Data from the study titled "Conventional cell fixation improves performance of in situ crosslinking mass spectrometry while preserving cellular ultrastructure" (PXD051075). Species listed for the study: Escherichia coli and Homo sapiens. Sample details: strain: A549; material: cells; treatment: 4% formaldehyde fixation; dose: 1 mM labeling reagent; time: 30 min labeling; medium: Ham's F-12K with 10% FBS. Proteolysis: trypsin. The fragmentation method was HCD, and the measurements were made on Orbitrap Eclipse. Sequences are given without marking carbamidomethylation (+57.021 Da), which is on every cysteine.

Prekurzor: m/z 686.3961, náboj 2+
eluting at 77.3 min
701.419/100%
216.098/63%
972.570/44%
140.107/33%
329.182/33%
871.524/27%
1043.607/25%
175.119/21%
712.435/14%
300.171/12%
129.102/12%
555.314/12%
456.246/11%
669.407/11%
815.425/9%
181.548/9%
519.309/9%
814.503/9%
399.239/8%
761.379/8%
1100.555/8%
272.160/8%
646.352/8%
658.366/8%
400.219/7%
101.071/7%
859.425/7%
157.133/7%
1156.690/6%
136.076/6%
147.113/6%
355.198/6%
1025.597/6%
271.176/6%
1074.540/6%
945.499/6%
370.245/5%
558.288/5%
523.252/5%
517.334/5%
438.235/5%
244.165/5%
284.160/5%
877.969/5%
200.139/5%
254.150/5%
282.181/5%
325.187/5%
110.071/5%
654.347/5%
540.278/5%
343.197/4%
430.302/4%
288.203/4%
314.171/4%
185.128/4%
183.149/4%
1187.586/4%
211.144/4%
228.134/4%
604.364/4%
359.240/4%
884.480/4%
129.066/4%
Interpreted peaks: y1 at 147.113; y3 at 430.302; y4 at 517.334; y5 at 604.364; y6 at 701.419; y7 at 814.503; y8 at 871.524; y9 at 972.570; y10 at 1043.607; y11 at 1156.690; b2 at 216.098; b3 at 329.182; b4 at 400.219; b6 at 558.288; y1-H2O at 129.102; y7-NH3(2+) at 399.239; y10-H2O at 1025.597; b6-H2O at 540.278; b7-NH3 at 654.347; internal LA-CO at 157.133; internal IP-CO at 183.149; internal LA at 185.128; internal NL-CO at 200.139; internal IP at 211.144; internal NL at 228.134; internal SK[+56.0262]-CO at 244.165; internal SK[+56.0262]-H2O at 254.150; internal SK[+56.0262] at 272.160; internal LATG at 343.197; internal GIPS at 355.198; internal PSSK[+56.0262] at 456.246; internal PSSK[+56.0262]V at 555.314
Peptide call: TNLATGIPSSK[+56.0262]VK (strong)
Modifications: propionylation on K11
Elemental formula: C60H106N16O20
Theoretical neutral mass: 1370.7769 Da
Error: +0.5 ppm
Source protein: Transmembrane protein 230 (TMEM230, Q96A57)
Residues: 6-18
Protein's organism: Homo sapiens